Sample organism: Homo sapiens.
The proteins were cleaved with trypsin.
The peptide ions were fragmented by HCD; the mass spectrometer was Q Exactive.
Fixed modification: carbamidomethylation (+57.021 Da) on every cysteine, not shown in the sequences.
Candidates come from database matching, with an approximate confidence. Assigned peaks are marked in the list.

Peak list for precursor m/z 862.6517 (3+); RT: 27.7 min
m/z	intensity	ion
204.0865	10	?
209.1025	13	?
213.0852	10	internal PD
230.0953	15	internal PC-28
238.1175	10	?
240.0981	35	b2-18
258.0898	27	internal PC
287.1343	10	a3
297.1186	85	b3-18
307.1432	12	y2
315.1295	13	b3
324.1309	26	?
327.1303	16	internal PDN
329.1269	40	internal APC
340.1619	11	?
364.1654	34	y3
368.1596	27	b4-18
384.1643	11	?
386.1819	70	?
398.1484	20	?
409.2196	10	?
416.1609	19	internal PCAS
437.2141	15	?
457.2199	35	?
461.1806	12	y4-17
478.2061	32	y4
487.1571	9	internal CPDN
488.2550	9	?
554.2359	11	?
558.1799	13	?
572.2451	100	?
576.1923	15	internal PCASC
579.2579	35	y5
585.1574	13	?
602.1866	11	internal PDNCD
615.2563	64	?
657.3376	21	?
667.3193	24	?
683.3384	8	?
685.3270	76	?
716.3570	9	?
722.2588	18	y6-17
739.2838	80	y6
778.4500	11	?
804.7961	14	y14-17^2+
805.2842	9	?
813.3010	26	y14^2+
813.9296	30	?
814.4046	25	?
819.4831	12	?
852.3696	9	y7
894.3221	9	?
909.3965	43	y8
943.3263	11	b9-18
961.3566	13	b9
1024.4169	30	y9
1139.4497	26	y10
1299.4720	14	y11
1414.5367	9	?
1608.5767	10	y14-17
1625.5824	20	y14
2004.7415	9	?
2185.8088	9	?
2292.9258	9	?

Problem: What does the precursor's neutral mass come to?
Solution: Applying (m/z − 1.00728) × 3 yields 2584.933 Da.

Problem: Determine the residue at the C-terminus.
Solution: The residue is lysine (K).

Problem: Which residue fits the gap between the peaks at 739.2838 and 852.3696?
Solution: The interval measures 113.0858 and matches leucine or isoleucine (L/I), residue mass 113.0841.

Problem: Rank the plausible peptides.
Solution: EQGAPCASCPDNCDDGLCTNGCK
Match confidence: 0.99

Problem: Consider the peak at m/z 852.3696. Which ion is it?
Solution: The peak at m/z 852.3696 comes from y7, that is, the last 7 residues (LCTNGCK), charge 1+.

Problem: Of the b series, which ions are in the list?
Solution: b3 and b9.

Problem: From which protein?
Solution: Cysteine-rich secretory protein 3 (CRISP3, P54108), residues 186 to 208.

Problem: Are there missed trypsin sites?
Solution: None.